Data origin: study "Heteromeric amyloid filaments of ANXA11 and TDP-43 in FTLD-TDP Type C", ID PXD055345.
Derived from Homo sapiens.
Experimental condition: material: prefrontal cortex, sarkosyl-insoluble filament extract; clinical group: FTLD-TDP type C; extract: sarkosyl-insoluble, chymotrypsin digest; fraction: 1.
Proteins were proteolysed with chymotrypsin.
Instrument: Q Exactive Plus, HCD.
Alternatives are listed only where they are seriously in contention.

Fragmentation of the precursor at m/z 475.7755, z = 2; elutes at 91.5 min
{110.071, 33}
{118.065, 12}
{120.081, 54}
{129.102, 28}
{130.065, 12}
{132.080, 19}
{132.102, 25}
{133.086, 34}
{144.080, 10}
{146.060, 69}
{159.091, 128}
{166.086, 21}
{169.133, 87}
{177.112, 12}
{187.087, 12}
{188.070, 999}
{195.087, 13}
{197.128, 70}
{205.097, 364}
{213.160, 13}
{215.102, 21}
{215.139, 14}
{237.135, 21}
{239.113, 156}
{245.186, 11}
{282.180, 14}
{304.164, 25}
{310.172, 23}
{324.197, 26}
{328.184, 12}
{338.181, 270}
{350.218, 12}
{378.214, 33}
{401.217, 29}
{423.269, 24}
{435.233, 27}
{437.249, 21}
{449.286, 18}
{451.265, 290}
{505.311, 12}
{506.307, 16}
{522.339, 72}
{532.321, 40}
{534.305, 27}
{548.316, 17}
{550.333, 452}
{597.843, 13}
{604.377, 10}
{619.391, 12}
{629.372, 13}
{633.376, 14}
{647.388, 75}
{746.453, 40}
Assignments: 205.097 y1 +W, 304.164 y2 +V, 401.217 y3 +P, 239.113 b2 +TH, 338.181 b3 +V, 451.265 b4 +L, 550.333 b5 +V, 647.388 b6 +P, 324.197 b6++, 746.453 b7 +V, 187.087 y1-H2O, 532.321 b5-H2O, 629.372 b6-H2O, 423.269 a4, 522.339 a5, 619.391 a6, 169.133 int(VP-CO), 197.128 int(VP), 213.160 int(VL), 237.135 int(HV), 350.218 int(HVL), 449.286 int(HVLV), 110.071 H immonium, 159.091 W immonium
Leading candidate: THVLVPVW - 0.99
Mods: none | Chemical formula: C47H71N11O10 | Cleavages seen: 6 of 7 | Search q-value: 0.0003 | Organism: Homo sapiens | Observed mass: 949.536 Da